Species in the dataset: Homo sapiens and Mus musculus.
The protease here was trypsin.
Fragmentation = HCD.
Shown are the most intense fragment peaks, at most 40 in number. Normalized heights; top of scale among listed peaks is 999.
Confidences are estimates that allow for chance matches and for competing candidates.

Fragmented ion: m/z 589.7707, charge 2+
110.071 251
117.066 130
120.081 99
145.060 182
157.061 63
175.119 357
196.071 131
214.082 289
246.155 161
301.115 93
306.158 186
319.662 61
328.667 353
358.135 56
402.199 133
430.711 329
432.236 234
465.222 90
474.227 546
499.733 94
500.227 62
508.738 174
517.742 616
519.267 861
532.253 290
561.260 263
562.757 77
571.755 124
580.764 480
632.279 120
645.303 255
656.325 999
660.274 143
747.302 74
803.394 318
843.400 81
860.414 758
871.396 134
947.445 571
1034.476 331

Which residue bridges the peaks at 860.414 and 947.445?
With a residue mass of 87.032, serine (S) matches the gap of 87.031.

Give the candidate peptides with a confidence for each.
GSSSGFHSWAR, probability 99%

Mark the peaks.
656.325 -> y5 | 519.267 -> y4 | 860.414 -> y7 | 517.742 -> y9++ | 947.445 -> y8 | 474.227 -> y8++ | 580.764 -> precursor-H2O++ | 175.119 -> y1 | 328.667 -> y5++ | 1034.476 -> y9 | 430.711 -> y7++ | 803.394 -> y6 | 214.082 -> b3-H2O | 561.260 -> y10++ | 110.071 -> Imm-H | 432.236 -> y3 | 145.060 -> b2 | 508.738 -> y9-H2O++ | 246.155 -> y2 | 660.274 -> b7 | 402.199 -> y6++ | 117.066 -> a2 | 632.279 -> a7 | 120.081 -> Imm-F | 301.115 -> b4-H2O | 465.222 -> y8-H2O++ | 747.302 -> b8 | 319.662 -> y5-H2O++ | 358.135 -> b5-H2O

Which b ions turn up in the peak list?
b2, b7 and b8.